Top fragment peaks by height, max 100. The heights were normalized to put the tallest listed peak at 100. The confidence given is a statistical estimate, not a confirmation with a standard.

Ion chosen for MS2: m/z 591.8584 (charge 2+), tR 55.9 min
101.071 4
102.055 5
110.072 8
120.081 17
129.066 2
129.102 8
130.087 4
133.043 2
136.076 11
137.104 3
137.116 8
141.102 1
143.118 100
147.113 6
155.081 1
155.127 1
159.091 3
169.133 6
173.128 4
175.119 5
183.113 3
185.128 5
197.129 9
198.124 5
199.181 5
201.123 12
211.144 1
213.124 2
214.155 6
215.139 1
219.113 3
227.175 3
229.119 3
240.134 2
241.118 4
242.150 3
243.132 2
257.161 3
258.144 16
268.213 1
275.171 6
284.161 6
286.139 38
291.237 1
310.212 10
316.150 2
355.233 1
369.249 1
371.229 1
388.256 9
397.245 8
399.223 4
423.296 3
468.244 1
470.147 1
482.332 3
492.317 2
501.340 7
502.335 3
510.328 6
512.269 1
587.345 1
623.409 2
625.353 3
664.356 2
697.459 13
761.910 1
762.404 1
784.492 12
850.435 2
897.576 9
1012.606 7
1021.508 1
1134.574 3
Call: (+57.02)-IDISPVLLQK (likely, 80%); else ID(+57.02)ISPVLLQK (unlikely, 5%)
Protein: Double-strand break repair protein MRE11 (MRE11, P49959); Location: 162-171; Organism: Homo sapiens
Identified fragments, taking the likeliest candidate: 101.071 [imm(Q)], 129.102 [y1-H2O+], 130.087 [y1-NH3+], 143.118 [a1+], 147.113 [y1+], 169.133 [internal-PV-CO], 173.128 [internal-IS-CO], 183.113 [internal-IS-H2O], 197.129 [internal-PV], 199.181 [internal-LL-CO], 201.123 [internal-IS], 214.155 [internal-LQ-CO], 227.175 [internal-LL], 229.119 [internal-DI], 242.150 [internal-LQ], 257.161 [y2-H2O+], 258.144 [a2+], 275.171 [y2+], 284.161 [internal-SPV], 286.139 [b2+], 310.212 [internal-PVL], 316.150 [internal-DIS], 355.233 [internal-LLQ], 371.229 [a3+], 388.256 [y3+], 397.245 [internal-ISPV], 399.223 [b3+], 423.296 [internal-PVLL], 468.244 [b4-H2O+], 501.340 [y4+], 697.459 [y6+], 784.492 [y7+], 897.576 [y8+], 1012.606 [y9+]

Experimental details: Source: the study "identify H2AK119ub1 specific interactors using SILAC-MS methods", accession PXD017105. The origin of the sample is Homo sapiens. Digest: trypsin. Fragmentation: HCD; instrument: Q Exactive.